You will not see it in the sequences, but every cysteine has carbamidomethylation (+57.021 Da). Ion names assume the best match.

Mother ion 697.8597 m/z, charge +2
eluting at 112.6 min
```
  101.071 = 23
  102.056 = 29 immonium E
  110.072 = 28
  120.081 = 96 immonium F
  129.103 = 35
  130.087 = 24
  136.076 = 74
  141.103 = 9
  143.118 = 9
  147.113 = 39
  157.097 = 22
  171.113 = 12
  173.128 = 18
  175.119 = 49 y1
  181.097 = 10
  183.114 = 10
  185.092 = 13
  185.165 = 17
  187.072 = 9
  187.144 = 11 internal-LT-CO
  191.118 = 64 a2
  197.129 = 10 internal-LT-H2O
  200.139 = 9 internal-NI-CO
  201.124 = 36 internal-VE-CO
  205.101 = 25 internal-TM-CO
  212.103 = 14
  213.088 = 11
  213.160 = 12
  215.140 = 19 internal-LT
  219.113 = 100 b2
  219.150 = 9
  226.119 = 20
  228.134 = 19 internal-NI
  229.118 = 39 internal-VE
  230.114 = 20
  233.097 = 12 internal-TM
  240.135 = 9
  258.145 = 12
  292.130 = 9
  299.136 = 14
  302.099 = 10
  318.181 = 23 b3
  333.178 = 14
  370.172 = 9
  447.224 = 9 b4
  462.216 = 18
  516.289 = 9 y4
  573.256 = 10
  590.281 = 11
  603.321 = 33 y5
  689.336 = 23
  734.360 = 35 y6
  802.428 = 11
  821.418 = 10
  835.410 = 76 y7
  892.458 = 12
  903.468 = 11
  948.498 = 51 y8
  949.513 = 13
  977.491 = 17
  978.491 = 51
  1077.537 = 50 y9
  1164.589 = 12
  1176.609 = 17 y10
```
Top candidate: AFVELTMSNNIR (prob. 99%)
Mods: none
Calculated mass: 1393.7024 Da
Mass error: +1.8 ppm
Share of listed intensity explained: 54%
Cleavages seen: 8 of 11
Observed mass: 1393.705 Da

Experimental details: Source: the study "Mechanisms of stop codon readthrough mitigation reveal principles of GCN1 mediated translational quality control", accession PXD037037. Species in the dataset: Caenorhabditis elegans and Homo sapiens. Peptides were generated by digestion with trypsin. The instrument was Q Exactive HF, and the fragmentation method was HCD.